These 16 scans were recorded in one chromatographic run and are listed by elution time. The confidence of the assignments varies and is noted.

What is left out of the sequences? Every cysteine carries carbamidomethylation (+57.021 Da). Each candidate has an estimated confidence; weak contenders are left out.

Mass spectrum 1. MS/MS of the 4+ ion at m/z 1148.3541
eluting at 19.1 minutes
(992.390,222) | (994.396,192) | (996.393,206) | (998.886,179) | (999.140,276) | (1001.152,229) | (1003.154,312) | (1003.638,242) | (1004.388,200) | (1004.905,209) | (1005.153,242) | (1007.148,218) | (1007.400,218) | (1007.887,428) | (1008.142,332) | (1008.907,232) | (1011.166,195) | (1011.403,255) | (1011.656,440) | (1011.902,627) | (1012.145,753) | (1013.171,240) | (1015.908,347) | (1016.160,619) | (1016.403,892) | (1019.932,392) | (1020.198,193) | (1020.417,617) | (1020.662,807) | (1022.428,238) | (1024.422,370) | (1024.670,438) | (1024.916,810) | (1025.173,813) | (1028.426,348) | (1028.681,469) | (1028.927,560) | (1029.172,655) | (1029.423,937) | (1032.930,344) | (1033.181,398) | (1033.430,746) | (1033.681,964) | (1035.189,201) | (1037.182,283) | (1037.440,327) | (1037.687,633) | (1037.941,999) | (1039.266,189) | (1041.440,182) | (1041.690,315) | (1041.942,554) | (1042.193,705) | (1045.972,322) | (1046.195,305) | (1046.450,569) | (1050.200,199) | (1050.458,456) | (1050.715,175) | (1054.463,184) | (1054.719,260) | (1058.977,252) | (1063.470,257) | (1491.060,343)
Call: unidentified

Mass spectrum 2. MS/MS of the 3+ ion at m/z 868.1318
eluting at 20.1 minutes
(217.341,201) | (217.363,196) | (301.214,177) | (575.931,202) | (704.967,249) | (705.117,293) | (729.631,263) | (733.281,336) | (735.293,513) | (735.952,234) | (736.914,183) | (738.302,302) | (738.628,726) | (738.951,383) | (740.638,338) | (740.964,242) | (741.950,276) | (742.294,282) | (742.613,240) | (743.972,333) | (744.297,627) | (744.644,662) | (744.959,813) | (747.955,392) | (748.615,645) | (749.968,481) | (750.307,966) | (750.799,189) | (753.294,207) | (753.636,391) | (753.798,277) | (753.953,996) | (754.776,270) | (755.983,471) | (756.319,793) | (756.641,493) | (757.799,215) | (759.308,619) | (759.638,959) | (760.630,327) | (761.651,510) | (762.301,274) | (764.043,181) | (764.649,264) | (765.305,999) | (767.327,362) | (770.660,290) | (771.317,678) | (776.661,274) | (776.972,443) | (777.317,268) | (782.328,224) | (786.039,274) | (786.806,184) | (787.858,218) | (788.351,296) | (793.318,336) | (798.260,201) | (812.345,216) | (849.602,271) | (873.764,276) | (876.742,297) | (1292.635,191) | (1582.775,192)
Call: no reliable match

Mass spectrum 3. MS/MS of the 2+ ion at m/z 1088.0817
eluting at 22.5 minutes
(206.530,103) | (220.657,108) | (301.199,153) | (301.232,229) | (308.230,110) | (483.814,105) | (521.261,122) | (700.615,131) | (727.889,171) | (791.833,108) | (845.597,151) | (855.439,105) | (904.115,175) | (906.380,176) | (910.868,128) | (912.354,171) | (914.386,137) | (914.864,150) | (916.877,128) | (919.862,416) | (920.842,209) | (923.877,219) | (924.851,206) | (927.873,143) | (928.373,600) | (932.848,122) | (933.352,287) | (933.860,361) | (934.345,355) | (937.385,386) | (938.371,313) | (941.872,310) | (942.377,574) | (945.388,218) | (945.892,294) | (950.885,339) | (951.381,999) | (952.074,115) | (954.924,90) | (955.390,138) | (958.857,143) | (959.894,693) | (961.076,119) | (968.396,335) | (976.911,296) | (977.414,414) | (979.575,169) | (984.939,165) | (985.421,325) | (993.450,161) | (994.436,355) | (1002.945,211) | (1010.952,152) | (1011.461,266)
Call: none found

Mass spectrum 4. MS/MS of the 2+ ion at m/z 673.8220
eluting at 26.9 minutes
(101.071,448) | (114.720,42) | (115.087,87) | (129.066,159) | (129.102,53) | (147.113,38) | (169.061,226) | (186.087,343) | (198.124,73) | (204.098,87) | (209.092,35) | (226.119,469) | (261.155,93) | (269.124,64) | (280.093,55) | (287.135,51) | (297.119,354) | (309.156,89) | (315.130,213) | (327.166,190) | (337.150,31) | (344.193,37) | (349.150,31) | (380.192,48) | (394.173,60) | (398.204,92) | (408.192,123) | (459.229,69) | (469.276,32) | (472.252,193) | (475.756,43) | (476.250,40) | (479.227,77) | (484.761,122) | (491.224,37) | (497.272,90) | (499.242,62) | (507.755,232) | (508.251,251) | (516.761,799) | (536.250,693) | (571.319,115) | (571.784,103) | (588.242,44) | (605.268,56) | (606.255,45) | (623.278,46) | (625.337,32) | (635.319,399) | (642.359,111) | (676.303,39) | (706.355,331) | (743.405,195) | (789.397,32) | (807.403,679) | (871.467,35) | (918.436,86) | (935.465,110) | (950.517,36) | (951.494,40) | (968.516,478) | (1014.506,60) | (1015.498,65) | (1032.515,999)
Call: EGQPQTAVGAM(ox)NK
Probability: 99%
Calculated monoisotopic mass: 1345.6296 Da; Mass error: -0.1 ppm; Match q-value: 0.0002
Peak labels: {"147.113": "y1+", "261.155": "y2+", "408.192": "y3+", "479.227": "y4+", "536.250": "y5+", "635.319": "y6+", "706.355": "y7+", "807.403": "y8+", "935.465": "y9+", "1032.515": "y10+", "516.761": "y10++", "315.130": "b3+", "129.102": "y1-H2O+", "344.193": "y3-CH4SO+", "472.252": "y5-CH4SO+", "571.319": "y6-CH4SO+", "642.359": "y7-CH4SO+", "743.405": "y8-CH4SO+", "789.397": "y8-H2O+", "871.467": "y9-CH4SO+", "918.436": "y9-NH3+", "459.229": "y9-H2O++", "968.516": "y10-CH4SO+", "1014.506": "y10-H2O+", "484.761": "y10-CH4SO++", "507.755": "y10-H2O++", "508.251": "y10-NH3++", "571.784": "y11-H2O++", "169.061": "b2-H2O+", "297.119": "b3-H2O+", "394.173": "b4-H2O+", "623.278": "b6-H2O+", "287.135": "a3+", "129.066": "int. GA", "186.087": "int. GQ", "198.124": "int. QP-CO", "226.119": "int. QP", "309.156": "int. PQT-H2O", "327.166": "int. PQT", "398.204": "int. PQTA", "497.272": "int. PQTAV", "101.071": "imm(Q)"}

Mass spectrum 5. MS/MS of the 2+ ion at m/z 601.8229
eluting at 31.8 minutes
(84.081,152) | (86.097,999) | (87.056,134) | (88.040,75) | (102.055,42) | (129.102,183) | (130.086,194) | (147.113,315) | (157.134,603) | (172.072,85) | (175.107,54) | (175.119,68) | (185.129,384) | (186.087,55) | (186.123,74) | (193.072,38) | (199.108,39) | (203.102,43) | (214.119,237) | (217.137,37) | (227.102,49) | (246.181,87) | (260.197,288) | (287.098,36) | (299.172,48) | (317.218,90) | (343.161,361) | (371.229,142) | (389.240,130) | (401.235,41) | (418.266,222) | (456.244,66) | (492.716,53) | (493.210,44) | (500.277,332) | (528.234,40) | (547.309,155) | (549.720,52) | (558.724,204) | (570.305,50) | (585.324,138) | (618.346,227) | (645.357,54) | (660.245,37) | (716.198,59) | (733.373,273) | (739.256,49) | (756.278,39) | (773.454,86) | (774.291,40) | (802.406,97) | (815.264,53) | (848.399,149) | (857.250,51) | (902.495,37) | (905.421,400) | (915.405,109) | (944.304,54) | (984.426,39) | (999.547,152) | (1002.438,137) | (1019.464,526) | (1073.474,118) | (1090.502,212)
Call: unassigned
Seems to contain ions of: LANGDDAETAVK (2+), giving y1+ 147.113, b2+ 185.129, y2+ 246.181, b3+ 299.172, y3+ 317.218, y4+ 418.266, y5+ 547.309, y6+ 618.346, y7+ 733.373, y8+ 848.399, y9+ 905.421, y10+ 1019.464, y11+ 1090.502

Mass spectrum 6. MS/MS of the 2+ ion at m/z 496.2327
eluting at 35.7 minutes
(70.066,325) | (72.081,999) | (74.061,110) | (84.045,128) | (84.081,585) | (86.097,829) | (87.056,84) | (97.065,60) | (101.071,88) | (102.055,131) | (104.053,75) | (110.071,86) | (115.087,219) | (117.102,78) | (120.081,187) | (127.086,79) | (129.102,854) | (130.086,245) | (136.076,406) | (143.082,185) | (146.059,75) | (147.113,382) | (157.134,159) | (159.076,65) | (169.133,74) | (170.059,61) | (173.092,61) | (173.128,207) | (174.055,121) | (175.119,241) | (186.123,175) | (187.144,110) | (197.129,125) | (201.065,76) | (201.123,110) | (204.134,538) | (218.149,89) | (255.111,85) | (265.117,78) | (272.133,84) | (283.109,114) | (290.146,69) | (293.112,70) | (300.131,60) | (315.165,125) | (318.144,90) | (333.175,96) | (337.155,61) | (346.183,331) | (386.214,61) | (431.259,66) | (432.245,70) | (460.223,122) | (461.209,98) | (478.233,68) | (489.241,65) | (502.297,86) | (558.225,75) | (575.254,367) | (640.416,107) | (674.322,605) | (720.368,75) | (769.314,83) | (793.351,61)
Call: no reliable match

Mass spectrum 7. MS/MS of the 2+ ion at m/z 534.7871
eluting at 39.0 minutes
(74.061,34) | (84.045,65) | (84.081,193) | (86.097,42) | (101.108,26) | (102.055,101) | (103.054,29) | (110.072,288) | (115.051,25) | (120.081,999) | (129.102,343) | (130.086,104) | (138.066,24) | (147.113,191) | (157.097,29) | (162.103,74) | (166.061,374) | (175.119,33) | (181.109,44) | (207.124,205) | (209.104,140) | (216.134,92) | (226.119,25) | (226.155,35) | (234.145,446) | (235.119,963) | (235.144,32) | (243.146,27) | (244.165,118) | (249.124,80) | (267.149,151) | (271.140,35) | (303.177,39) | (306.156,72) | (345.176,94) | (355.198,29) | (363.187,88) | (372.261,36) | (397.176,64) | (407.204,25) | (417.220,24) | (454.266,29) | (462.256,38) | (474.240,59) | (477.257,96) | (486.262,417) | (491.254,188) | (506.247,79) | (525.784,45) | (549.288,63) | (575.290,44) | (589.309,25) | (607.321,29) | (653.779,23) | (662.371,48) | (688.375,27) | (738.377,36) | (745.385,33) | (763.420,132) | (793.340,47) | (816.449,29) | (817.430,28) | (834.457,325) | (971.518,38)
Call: no reliable match

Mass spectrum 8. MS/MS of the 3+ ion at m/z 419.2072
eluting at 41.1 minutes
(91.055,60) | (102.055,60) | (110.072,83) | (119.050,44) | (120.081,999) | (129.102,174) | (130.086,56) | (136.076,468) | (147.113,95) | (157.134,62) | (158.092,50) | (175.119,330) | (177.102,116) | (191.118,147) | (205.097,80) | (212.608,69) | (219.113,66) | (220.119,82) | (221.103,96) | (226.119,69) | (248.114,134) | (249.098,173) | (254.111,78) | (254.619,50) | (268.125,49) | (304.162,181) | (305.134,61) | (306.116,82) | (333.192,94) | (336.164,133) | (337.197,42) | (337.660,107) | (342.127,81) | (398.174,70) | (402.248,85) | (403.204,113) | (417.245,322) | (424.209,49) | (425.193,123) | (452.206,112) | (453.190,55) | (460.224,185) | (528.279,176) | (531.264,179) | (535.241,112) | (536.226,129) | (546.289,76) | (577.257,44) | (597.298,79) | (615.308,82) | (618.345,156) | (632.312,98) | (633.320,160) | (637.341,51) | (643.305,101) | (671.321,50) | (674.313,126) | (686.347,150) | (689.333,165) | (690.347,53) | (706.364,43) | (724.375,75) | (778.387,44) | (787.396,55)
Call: YGEKDFINNR
Probability: 90%
Calculated monoisotopic mass: 1254.5993 Da; Mass error: +0.4 ppm; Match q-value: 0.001
Peak labels: {"175.119": "y1+", "403.204": "y3+", "778.387": "y6+", "158.092": "y1-NH3+", "460.224": "b4-H2O+", "102.055": "imm(E)", "120.081": "imm(F)", "136.076": "imm(Y)"}

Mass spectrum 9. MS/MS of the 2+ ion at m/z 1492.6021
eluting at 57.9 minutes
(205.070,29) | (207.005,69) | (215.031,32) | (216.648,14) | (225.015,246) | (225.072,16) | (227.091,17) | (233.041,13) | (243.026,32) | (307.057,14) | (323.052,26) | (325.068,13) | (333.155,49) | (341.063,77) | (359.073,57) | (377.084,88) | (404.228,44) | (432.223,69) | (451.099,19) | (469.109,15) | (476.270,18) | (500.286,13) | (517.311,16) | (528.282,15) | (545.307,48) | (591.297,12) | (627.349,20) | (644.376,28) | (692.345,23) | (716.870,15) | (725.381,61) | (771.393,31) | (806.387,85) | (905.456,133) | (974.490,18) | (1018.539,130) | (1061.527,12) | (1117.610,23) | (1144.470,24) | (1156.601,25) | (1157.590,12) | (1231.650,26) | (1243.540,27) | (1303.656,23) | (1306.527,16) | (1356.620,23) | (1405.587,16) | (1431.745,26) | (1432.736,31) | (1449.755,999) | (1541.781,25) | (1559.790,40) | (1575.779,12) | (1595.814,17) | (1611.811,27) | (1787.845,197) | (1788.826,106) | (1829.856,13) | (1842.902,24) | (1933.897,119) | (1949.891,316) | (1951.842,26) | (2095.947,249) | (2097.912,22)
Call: no reliable match

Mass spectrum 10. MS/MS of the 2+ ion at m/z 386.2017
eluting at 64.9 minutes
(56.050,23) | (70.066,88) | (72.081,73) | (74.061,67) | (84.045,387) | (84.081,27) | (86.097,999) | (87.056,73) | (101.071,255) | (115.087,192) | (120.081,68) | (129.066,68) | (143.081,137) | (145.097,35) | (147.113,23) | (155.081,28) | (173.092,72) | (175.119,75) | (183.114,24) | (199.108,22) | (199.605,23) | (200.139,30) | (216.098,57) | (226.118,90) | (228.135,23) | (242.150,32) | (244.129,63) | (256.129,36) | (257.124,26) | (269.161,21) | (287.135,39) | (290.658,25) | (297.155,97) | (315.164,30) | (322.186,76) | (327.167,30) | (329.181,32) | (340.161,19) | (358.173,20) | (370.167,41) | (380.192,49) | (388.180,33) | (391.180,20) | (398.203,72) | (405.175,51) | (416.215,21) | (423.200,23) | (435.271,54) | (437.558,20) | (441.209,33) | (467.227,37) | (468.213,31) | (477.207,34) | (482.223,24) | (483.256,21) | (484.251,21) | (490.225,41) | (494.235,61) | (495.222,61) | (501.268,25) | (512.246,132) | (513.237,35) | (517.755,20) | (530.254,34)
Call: unidentified

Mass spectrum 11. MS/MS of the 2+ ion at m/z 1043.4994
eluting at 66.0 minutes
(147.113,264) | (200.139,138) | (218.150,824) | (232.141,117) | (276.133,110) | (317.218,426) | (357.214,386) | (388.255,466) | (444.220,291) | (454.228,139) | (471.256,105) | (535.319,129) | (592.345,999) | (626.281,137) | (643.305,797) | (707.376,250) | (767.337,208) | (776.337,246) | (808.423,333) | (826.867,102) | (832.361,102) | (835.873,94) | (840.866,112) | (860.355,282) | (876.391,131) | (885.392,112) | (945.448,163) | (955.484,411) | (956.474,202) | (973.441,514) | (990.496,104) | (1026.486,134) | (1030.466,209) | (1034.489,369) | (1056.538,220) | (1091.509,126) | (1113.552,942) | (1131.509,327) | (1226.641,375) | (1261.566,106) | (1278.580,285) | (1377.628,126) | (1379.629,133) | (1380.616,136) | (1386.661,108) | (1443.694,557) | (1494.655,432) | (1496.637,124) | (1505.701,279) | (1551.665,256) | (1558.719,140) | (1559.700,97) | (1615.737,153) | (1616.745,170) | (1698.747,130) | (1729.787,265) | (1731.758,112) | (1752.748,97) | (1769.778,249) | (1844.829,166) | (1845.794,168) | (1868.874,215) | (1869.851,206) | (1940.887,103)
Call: KLDNGDGCLGTFTDGFAVAK
Probability: 99%
Calculated monoisotopic mass: 2084.9837 Da; Mass error: +0.3 ppm; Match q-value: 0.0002
Peak labels: {"147.113": "y1+", "218.150": "y2+", "317.218": "y3+", "388.255": "y4+", "535.319": "y5+", "592.345": "y6+", "707.376": "y7+", "808.423": "y8+", "955.484": "y9+", "1056.538": "y10+", "1113.552": "y11+", "1226.641": "y12+", "1386.661": "y13+", "1443.694": "y14+", "1558.719": "y15+", "1615.737": "y16+", "1729.787": "y17+", "1844.829": "y18+", "357.214": "b3+", "471.256": "b4+", "643.305": "b6+", "860.355": "b8+", "973.441": "b9+", "1030.466": "b10+", "1131.509": "b11+", "1278.580": "b12+", "1379.629": "b13+", "1494.655": "b14+", "1551.665": "b15+", "776.337": "b15++", "1698.747": "b16+", "1769.778": "b17+", "885.392": "b17++", "200.139": "y2-H2O+", "1940.887": "y19-NH3+", "454.228": "b4-NH3+", "626.281": "b6-NH3+", "767.337": "b15-H2O++", "840.866": "b16-H2O++", "1752.748": "b17-NH3+", "876.391": "b17-H2O++", "832.361": "a8+", "945.448": "a9+", "1034.489": "precursor-H2O++", "276.133": "int. GFA", "1616.745": "y16+ isotope"}

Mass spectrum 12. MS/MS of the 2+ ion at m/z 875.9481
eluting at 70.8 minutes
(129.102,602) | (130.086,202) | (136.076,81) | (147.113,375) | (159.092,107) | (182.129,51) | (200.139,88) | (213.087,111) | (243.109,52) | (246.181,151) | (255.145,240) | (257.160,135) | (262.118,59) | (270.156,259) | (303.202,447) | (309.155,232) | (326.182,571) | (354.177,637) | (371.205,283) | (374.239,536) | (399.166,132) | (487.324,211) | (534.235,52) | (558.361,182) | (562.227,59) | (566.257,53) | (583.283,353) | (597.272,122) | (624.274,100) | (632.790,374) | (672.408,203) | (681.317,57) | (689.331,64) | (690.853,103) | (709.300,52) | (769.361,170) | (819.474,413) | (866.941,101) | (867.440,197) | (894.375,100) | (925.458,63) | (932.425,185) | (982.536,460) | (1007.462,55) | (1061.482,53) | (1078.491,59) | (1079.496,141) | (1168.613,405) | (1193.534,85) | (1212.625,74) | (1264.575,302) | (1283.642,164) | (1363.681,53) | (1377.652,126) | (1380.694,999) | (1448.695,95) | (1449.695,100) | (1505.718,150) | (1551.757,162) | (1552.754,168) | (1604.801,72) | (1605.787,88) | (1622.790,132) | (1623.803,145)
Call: KAGNPDWYFNALAGVK
Probability: 99%
Calculated monoisotopic mass: 1749.8839 Da; Mass error: -1.3 ppm; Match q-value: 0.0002
Peak labels: {"147.113": "y1+", "246.181": "y2+", "303.202": "y3+", "374.239": "y4+", "487.324": "y5+", "558.361": "y6+", "672.408": "y7+", "819.474": "y8+", "982.536": "y9+", "1168.613": "y10+", "1283.642": "y11+", "1380.694": "y12+", "690.853": "y12++", "1551.757": "y14+", "1622.790": "y15+", "200.139": "b2+", "257.160": "b3+", "371.205": "b4+", "583.283": "b6+", "769.361": "b7+", "932.425": "b8+", "1079.496": "b9+", "1193.534": "b10+", "597.272": "b10++", "1264.575": "b11+", "632.790": "b11++", "1377.652": "b12+", "689.331": "b12++", "1448.695": "b13+", "1505.718": "b14+", "129.102": "y1-H2O+", "130.086": "y1-NH3+", "182.129": "b2-H2O+", "354.177": "b4-NH3+", "566.257": "b6-NH3+", "1061.482": "b9-H2O+", "624.274": "b11-NH3++", "866.941": "precursor-H2O++", "867.440": "precursor-NH3++", "213.087": "int. PD", "243.109": "int. AGN", "262.118": "int. FN", "399.166": "int. PDW", "562.227": "int. PDWY", "709.300": "int. PDWYF", "136.076": "imm(Y)", "159.092": "imm(W)", "1449.695": "b13+ isotope", "1552.754": "y14+ isotope", "1623.803": "y15+ isotope"}

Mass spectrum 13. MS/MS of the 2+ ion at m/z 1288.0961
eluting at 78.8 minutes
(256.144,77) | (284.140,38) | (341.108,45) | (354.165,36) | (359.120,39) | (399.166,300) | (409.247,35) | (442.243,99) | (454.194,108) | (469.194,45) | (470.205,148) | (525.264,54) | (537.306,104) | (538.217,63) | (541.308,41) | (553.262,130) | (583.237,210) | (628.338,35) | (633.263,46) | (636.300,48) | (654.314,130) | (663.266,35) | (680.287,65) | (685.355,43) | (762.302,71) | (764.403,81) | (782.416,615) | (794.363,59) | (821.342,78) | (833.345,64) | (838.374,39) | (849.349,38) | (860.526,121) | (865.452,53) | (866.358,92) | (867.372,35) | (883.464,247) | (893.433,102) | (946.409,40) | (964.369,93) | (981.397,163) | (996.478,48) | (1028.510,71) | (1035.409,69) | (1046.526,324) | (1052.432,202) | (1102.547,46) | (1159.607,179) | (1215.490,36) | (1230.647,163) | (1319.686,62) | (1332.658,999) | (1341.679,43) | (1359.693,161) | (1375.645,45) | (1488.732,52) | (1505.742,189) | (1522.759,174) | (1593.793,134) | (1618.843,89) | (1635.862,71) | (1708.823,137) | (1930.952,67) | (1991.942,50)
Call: none found

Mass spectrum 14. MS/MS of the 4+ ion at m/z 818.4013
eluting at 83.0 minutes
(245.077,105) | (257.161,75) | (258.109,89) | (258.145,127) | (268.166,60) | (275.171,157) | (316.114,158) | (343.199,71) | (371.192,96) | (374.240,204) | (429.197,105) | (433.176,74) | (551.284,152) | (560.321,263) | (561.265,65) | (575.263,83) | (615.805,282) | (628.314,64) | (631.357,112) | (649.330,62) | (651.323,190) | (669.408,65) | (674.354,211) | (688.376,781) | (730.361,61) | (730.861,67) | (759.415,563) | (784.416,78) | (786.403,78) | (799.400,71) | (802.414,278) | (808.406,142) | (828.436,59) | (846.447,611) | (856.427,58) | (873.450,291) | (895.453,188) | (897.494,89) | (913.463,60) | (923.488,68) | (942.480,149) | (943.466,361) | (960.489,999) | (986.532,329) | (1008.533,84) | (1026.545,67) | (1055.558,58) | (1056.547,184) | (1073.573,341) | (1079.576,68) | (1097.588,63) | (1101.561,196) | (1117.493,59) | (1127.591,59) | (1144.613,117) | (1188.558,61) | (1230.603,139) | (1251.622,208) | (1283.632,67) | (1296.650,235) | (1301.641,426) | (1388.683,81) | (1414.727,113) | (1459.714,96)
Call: AADIIPNSDIVCTNDLVYPFEWSQIHPR
Probability: 60%
Could also be: another sequence or form (40%)
Peak labels: {"923.488": "y7+", "1296.650": "y10+", "1459.714": "y11+", "730.361": "y11++", "258.109": "b3+", "371.192": "b4+", "343.199": "a4+", "730.861": "y11++ isotope"}
Another precursor seems to contribute: IATVGDAISYIEANAK (2+), giving y8+ 895.453, y9+ 1008.533, y10+ 1079.576, y12+ 1251.622

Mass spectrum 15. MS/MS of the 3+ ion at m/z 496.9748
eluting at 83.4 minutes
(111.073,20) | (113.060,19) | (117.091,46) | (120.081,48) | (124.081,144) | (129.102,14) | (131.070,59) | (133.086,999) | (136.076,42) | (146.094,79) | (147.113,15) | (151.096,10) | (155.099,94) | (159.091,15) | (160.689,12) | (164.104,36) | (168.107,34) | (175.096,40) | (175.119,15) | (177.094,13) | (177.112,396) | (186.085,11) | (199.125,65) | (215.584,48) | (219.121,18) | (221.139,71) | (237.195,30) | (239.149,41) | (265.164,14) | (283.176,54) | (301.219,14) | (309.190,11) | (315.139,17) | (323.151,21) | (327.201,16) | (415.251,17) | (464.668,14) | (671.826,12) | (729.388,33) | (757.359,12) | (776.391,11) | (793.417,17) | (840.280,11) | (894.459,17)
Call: unknown

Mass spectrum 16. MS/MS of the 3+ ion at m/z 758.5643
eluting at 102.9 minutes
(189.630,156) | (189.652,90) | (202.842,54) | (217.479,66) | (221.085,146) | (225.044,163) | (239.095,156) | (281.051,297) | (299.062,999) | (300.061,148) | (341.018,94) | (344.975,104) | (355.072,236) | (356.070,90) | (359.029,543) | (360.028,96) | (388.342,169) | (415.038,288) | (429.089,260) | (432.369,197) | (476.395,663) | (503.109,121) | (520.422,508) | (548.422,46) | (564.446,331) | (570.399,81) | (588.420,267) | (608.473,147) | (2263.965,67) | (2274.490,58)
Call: unknown

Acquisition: The sample was taken from Segatella baroniae B14. Experimental condition: strain: B14; material: cells; medium: M2-B. Digestion of the proteins employed trypsin. Recorded with HCD fragmentation (instrument: Q Exactive HF).